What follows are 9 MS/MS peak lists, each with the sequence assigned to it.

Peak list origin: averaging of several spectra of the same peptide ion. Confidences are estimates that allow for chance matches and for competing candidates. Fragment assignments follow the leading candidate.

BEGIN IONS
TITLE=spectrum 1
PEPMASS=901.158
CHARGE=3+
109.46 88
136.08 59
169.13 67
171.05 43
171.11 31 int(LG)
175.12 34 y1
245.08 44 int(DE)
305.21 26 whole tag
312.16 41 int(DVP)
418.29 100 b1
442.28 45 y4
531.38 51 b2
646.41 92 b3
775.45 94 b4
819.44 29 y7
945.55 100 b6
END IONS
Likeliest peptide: [iTRAQ8plex]-LLDELGIVAEDVPVDEFTPLGR
Match probability: 90%
Competing matches: nothing close
Mods: an iTRAQ 8-plex tag on the N-terminus
Calculated mass: 2700.4529 Da
Intensity explained: 73%
Organism: Arabidopsis thaliana

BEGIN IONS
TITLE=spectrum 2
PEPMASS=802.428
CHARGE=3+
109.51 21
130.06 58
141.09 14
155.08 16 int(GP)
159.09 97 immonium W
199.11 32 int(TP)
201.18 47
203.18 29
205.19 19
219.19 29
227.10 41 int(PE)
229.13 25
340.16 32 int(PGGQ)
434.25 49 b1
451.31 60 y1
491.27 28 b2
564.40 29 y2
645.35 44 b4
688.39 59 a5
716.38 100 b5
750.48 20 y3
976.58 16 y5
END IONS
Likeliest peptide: [iTRAQ8plex]-EGPGAPGGQSWTPEWLK[iTRAQ8plex]
Match probability: 99%
Competing matches: nothing close
Mods: an iTRAQ 8-plex tag on the N-terminus and an iTRAQ 8-plex tag on K17
Calculated mass: 2404.2637 Da
Intensity explained: 72%
Organism: Arabidopsis thaliana

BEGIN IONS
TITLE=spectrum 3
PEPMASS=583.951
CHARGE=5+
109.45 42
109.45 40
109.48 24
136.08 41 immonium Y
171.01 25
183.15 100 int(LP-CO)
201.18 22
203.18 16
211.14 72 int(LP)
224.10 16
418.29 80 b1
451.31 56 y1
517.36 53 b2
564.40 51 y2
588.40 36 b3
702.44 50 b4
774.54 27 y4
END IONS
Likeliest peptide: [iTRAQ8plex]-LVANPGC[Carbamidomethyl]YPTTIQLPLVPLLK[iTRAQ8plex]
Match probability: 90%
Competing matches: nothing close
Mods: an iTRAQ 8-plex tag on the N-terminus, carbamidomethylation on C7 and an iTRAQ 8-plex tag on K21
Calculated mass: 2914.7179 Da
Intensity explained: 75%
Organism: Arabidopsis thaliana

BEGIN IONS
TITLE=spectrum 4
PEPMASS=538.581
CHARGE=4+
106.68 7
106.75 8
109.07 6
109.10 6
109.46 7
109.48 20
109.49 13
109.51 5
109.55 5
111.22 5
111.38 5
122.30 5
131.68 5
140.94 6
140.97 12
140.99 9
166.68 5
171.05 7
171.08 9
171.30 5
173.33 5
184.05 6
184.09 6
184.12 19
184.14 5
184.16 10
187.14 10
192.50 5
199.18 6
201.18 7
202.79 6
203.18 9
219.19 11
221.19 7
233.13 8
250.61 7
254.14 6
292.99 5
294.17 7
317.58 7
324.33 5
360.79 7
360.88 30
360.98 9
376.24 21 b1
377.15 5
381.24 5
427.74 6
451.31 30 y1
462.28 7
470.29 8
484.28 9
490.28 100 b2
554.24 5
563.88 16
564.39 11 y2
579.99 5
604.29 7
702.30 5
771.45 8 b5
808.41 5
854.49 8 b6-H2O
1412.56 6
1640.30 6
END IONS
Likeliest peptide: [iTRAQ8plex]-ANPLATILSAAM[Oxidation]LLK[iTRAQ8plex]
Match probability: 90%
Competing matches: nothing close
Mods: an iTRAQ 8-plex tag on the N-terminus, oxidation on M12 and an iTRAQ 8-plex tag on K15
Calculated mass: 2150.2958 Da
Intensity explained: 28%

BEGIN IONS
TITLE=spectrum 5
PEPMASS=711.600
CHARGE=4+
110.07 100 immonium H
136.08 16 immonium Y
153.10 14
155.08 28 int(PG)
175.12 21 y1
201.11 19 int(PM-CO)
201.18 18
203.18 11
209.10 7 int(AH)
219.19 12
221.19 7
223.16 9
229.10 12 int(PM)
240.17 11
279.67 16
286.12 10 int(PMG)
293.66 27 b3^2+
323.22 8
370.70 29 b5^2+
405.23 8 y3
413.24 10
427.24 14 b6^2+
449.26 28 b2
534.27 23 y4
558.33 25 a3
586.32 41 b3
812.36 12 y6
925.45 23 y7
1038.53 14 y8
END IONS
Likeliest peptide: [iTRAQ8plex]-SGHPGLPMGC[Carbamidomethyl]APMAHILYDEVMR
Match probability: 90%
Competing matches: nothing close
Mods: an iTRAQ 8-plex tag on the N-terminus and carbamidomethylation on C10
Calculated mass: 2842.3694 Da
Intensity explained: 80%
Organism: Arabidopsis thaliana

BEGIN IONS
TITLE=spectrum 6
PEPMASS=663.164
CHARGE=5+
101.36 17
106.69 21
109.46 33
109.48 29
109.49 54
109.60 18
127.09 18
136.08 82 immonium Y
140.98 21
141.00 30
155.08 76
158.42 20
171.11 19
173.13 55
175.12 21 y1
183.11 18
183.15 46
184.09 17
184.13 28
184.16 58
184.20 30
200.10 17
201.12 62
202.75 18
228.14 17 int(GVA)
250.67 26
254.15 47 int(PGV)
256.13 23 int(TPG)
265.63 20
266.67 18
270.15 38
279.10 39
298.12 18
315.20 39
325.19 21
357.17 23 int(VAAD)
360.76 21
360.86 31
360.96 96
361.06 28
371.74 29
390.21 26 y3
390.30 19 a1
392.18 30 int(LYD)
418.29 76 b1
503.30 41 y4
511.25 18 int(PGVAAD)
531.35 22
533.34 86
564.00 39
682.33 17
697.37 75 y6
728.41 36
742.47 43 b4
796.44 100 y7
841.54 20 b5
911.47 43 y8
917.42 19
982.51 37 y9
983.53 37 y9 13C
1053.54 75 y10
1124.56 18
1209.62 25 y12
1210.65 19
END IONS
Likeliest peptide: [iTRAQ8plex]-LNPLVSSLSLYDIANTPGVAADVGHINTR
Match probability: 90%
Competing matches: nothing close
Mods: an iTRAQ 8-plex tag on the N-terminus
Calculated mass: 3310.7828 Da
Intensity explained: 39%

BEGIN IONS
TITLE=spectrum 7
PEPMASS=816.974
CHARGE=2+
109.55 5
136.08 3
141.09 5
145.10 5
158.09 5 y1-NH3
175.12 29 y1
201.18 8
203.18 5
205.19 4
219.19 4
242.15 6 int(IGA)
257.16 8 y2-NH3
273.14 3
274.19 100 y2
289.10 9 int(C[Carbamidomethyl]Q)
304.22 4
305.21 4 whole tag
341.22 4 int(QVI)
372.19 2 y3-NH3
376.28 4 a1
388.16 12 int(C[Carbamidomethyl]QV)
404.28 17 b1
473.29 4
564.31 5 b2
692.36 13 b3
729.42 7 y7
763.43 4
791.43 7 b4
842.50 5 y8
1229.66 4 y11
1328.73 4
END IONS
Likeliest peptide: [iTRAQ8plex]-VC[Carbamidomethyl]QVIGAIVDVR
Match probability: 99%
Competing matches: nothing close
Mods: an iTRAQ 8-plex tag on the N-terminus and carbamidomethylation on C2
Calculated mass: 1631.9336 Da
Intensity explained: 81%

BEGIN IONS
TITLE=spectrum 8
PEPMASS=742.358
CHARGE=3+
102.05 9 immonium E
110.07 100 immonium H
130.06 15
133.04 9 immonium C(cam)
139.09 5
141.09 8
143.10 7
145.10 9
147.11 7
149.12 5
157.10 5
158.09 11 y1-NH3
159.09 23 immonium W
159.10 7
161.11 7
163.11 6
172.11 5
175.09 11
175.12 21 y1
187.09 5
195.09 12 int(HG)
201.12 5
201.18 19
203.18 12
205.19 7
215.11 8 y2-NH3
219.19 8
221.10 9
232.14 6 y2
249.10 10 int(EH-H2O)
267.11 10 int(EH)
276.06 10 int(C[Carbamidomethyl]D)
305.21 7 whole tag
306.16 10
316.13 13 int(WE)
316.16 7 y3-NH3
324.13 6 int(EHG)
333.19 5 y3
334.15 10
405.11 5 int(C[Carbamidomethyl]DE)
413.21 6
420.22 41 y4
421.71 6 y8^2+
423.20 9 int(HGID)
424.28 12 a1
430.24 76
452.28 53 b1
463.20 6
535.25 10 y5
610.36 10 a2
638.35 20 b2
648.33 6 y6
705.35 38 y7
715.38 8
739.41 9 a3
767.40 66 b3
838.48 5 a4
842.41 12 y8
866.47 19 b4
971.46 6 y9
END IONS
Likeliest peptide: [iTRAQ8plex]-FWEVIC[Carbamidomethyl]DEHGIDSTGR
Match probability: 99%
Competing matches: nothing close
Mods: an iTRAQ 8-plex tag on the N-terminus and carbamidomethylation on C6
Calculated mass: 2224.0526 Da
Intensity explained: 68%
Organism: Arabidopsis thaliana

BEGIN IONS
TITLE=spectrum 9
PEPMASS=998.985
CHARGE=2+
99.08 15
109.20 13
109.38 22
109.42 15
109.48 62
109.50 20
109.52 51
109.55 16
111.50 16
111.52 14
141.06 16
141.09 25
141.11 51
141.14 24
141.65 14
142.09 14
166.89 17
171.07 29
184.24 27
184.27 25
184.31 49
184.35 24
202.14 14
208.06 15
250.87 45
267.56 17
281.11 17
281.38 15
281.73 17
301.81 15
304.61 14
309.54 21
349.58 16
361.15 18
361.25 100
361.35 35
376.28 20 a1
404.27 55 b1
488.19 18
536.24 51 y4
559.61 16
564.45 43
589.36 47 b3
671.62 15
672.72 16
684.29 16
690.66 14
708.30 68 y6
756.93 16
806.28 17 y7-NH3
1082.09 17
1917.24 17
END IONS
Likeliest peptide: [iTRAQ8plex]-VANPIVEM[Oxidation]DGDEMTR
Match probability: 90%
Competing matches: nothing close
Mods: an iTRAQ 8-plex tag on the N-terminus and oxidation on M8
Calculated mass: 1995.9548 Da
Intensity explained: 19%
Organism: Arabidopsis thaliana

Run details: Species: Arabidopsis thaliana. Fragmentation: HCD.